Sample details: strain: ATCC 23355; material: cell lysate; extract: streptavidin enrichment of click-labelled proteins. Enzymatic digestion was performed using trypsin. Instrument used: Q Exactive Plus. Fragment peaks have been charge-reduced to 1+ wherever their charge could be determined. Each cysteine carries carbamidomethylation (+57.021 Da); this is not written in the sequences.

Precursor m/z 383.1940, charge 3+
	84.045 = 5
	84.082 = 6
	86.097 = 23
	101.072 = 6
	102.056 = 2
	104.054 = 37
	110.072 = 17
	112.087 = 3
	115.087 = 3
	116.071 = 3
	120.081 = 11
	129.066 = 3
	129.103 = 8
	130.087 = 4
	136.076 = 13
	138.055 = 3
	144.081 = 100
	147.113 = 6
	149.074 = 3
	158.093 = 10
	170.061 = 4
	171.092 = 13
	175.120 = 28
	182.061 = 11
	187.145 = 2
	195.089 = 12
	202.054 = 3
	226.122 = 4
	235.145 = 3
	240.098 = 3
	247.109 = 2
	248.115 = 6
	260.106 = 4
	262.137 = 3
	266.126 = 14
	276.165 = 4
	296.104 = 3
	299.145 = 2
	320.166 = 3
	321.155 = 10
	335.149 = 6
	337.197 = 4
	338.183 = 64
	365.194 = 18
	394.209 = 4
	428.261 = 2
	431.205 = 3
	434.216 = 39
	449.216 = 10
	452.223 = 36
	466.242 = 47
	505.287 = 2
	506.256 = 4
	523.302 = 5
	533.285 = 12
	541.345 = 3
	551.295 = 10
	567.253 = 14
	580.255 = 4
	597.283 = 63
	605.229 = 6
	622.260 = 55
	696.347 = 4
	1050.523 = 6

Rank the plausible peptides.
- HGAVSVMQYR 99%

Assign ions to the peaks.
immonium Q-NH3 at 84.045; immonium Q at 101.072; immonium M at 104.054; immonium H at 110.072; immonium R-NH3 at 112.087; GA internal at 129.066; immonium Y at 136.076; y1-NH3+ at 158.093; y1+ at 175.120; b2+ at 195.089; b3-H2O+ at 248.115; MQ internal at 260.106; b3+ at 266.126; y4++ at 299.145; y2-NH3+ at 321.155; a4+ at 337.197; y2+ at 338.183; b4+ at 365.194; b5-H2O+ at 434.216; y3-NH3+ at 449.216; b5+ at 452.223; y3+ at 466.242; a6+ at 523.302; b6-H2O+ at 533.285; b6+ at 551.295; y4-NH3+ at 580.255; y4+ at 597.283; y5+ at 696.347

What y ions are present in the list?
y1, y2, y3, y4 and y5.

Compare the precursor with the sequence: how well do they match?
The calculated m/z is 383.1941, so the error is -0.2 ppm.

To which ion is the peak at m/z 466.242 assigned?
The ion at m/z 466.242 is y3+, corresponding to the last 3 residues (QYR), charge 1+.

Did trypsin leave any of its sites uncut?
None were missed.